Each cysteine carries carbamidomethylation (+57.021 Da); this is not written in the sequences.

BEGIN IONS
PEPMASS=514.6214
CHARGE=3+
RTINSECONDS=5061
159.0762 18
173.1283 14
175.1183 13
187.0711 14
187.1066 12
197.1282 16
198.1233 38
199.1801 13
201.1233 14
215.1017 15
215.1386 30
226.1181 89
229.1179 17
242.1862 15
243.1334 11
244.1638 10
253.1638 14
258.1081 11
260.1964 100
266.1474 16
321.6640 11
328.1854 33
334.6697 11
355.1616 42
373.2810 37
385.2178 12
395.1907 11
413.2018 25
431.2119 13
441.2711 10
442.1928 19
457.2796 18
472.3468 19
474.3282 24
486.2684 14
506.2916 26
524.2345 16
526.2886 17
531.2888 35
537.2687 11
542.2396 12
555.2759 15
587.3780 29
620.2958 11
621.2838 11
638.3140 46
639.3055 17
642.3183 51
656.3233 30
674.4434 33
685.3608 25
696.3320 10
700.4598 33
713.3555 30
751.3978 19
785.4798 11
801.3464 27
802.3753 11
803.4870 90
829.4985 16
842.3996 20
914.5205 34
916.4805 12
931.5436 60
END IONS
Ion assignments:
- 260.1964: y2+
- 373.2810: y3+
- 472.3468: y4+
- 587.3780: y5+
- 700.4598: y6+
- 829.4985: y7+
- 385.2178: b3+
- 642.3183: b5+
- 321.6640: b5++
- 713.3555: b6+
- 842.3996: b7+
- 242.1862: y2-H2O+
- 506.2916: y9-NH3++
- 253.1638: b2-NH3+
- 696.3320: b6-NH3+
- 685.3608: a6+
- 328.1854: int. LDV
- 441.2711: int. LDVL
Sequence: LRDEQAELDVLLK [99%]
Mods: none
Chemical formula: C67H116N18O23
Bonds covered: 8 of 12
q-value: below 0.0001
Observed mass: 1540.842 Da
Stretches of unproven order: L1-D3, E4-Q5, L12-K13

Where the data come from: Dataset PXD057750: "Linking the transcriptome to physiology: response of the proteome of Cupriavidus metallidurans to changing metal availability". Sample from Cupriavidus metallidurans CH34. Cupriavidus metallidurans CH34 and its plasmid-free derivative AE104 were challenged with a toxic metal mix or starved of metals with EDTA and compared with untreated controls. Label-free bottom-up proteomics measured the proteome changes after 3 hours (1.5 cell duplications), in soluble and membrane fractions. Recorded for this sample: medium: Tris-buffered mineral salt medium with sodium gluconate. Digested with trypsin. Fragment spectra were generated by HCD and measured on Orbitrap Exploris 480.